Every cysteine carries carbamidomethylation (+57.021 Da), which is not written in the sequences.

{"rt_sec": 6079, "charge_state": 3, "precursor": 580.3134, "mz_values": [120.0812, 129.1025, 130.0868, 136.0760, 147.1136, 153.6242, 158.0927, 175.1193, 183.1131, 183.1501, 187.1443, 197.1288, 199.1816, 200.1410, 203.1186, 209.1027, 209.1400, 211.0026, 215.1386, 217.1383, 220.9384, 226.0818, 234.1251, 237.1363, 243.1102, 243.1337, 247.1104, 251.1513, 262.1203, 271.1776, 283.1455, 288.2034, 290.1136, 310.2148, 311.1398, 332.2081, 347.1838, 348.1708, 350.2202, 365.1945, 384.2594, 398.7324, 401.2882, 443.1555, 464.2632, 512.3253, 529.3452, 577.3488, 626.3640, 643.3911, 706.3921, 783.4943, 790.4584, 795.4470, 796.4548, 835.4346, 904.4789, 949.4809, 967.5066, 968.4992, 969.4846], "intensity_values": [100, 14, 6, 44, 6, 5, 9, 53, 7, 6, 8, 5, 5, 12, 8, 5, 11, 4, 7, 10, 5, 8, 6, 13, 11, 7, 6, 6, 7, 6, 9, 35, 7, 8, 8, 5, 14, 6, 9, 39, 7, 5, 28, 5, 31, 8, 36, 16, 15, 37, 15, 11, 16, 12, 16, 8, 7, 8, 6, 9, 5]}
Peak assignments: {"immonium F": 120.08, "y(1)-NH3": 158.09, "y(1)": 175.12, "a(2)": 200.14, "int(HV-CO)": 209.14, "int(LE-CO)": 215.14, "int(NF-CO)": 234.13, "int(HV)": 237.14, "int(NQ)": 243.11, "int(LE)": 243.13, "int(LH)": 251.15, "int(NF)": 262.12, "y(2)-NH3": 271.18, "y(2)": 288.20, "b(3)-H2O": 347.18, "b(3)-NH3": 348.17, "int(LHV)": 350.22, "b(3)": 365.19, "y(3)-NH3": 384.26, "y(3)": 401.29, "b(4)": 464.26, "y(4)-NH3": 512.33, "y(4)": 529.35, "b(5)": 577.35, "y(5)-NH3": 626.36, "y(5)": 643.39, "b(6)": 706.39, "y(6)": 790.46, "b(7)": 835.43, "b(8)": 949.48}
Proposed sequence: NLHVLEENFNQLIR (confidence 99%)
Mods: none | Calculated mass: 1737.9162 Da | Intensity explained: 68% | Stretches of unproven order: N1-H3

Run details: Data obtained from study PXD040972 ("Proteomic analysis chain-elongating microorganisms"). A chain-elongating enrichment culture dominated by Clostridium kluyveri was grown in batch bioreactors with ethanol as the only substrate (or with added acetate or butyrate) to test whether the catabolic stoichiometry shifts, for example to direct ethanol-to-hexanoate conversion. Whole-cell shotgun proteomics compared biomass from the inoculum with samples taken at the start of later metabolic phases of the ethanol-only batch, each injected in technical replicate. Sample details: organism: Clostridium kluyveri-dominated enrichment culture; material: cell pellet; medium: mineral medium. Enzyme: trypsin. Measured on Q Exactive (HCD).